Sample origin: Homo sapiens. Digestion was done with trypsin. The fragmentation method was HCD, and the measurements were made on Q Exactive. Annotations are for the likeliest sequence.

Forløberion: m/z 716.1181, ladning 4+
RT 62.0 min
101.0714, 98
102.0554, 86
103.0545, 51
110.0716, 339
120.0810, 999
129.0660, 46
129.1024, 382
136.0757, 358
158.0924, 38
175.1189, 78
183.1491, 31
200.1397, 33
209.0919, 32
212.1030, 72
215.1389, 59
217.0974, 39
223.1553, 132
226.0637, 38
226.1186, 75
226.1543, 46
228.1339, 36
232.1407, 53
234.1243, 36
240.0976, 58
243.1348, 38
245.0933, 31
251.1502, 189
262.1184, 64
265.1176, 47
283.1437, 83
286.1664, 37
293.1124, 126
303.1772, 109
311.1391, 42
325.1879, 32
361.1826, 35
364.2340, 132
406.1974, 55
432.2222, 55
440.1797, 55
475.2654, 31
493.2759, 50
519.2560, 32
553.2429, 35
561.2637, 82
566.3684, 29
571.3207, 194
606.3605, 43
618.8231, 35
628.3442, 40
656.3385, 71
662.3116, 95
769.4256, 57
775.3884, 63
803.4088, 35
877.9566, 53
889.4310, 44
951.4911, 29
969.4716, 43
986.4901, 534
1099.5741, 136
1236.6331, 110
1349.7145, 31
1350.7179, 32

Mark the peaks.
y1 +R = 175.1189, y2 +Q = 303.1772, y3 +E = 432.2222, y4 +E = 561.2637, y5 +T = 662.3116, y8 +PNL = 986.4901, y9 +L = 1099.5741, y10 +H = 1236.6331, y10++ = 618.8231, y11 +L = 1349.7145, y14++ +YEI = 877.9566, y15++ +F = 951.4911, b2 +FN = 262.1184, b4 +KE = 519.2560, y1-NH3 = 158.0924, y8-NH3 = 969.4716, b2-NH3 = 245.0933, a2 = 234.1243, internal-NL-CO = 200.1397, internal-PN = 212.1030, internal-LT = 215.1389, internal-LH-CO = 223.1553, internal-NL = 228.1339, internal-EI = 243.1348, internal-LH = 251.1502, internal-YE-CO = 265.1176, internal-FY-CO = 283.1437, internal-YE = 293.1124, internal-FY = 311.1391, internal-LPN = 325.1879, internal-ILH = 364.2340, internal-YEI = 406.1974, internal-FYE = 440.1797, internal-EILH = 493.2759, imm Q = 101.0714, imm E = 102.0554, imm H = 110.0716, imm F = 120.0810, imm Y = 136.0757, y11 isotope = 1350.7179

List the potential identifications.
FNKEQQNAFYEILHLPNLTEEQR, strong